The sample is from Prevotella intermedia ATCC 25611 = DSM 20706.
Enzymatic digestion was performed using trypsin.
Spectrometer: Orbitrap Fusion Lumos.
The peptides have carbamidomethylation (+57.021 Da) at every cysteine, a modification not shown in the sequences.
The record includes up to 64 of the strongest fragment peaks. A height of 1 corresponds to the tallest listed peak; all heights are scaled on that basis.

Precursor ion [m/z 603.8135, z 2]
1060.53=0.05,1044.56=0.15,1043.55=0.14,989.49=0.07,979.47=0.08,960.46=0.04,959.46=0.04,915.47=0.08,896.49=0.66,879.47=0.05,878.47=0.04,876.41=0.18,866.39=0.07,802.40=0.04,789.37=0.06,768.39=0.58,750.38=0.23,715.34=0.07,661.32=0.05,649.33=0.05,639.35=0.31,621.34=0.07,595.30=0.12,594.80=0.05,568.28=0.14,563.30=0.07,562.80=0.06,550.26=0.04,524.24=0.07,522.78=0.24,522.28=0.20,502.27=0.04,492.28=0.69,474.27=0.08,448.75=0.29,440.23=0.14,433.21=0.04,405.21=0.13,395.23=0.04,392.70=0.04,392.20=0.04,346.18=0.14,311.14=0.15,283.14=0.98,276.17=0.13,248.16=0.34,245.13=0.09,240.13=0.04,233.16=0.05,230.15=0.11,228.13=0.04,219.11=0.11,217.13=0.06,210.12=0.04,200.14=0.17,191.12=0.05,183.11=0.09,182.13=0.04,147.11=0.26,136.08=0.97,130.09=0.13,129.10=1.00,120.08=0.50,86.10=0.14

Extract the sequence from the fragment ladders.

With m/z 603.8135 and charge 2+, the precursor has a neutral mass of 1205.612 Da.

The y series is read from the C-terminus and starts from water plus a proton (19.018):
y1 147.11: +128.09 = K
y2 248.16: +101.05 = T
y3 395.23: +147.07 = F
y4 492.28: +97.05 = P
y5 639.35: +147.07 = F
y6 768.39: +129.04 = E
y7 896.49: +128.10 = K
y8 1043.55: +147.06 = F
Mass difference, last y ion to MH+: 163.07 = Y

Series: b; read from: N-terminus; start: a proton (1.007):
b2 311.14: +310.13 = possibly F + Y (order not shown)
b4 568.28: +257.14 = possibly E + K, or R + T (order not shown)
b5 715.34: +147.06 = F
b7 959.46: +244.12 = possibly F + P, or L/I + M (order not shown)
Whole peptide (MH+, less water) minus the last b ion: 229.15 = possibly K + T (order not shown)

YFKEFPFTK, calculated mass 1205.612 Da, is the peptide that was matched.

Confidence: high
Fragment annotation:
ion	m/z
y(1)	147.11
y(2)	248.16
y(3)	395.23
y(4)	492.28
y(5)	639.35
y(6)	768.39
y(7)	896.49
y(7)²⁺	448.75
y(8)	1043.55
y(8)²⁺	522.28
b(2)	311.14
b(4)	568.28
b(5)	715.34
b(7)	959.46
y(1)-H2O	129.10
y(1)-NH3	130.09
y(2)-H2O	230.15
y(4)-H2O	474.27
y(5)-H2O	621.34
y(6)-H2O	750.38
y(7)-H2O	878.47
y(7)-NH3²⁺	440.23
b(4)-H2O	550.26
a(2)	283.14
prec-H2O²⁺	594.80
prec-NH3²⁺	595.30
FP-CO internal	217.13
FP internal	245.13
FK internal	276.17
PFT internal	346.18
FPF internal	392.20
FKE internal	405.21
KEFP internal	502.27
Imm-F	120.08
Imm-Y	136.08
y(8)²⁺ iso1	522.78
b(7) iso1	960.46
y(8) iso1	1044.56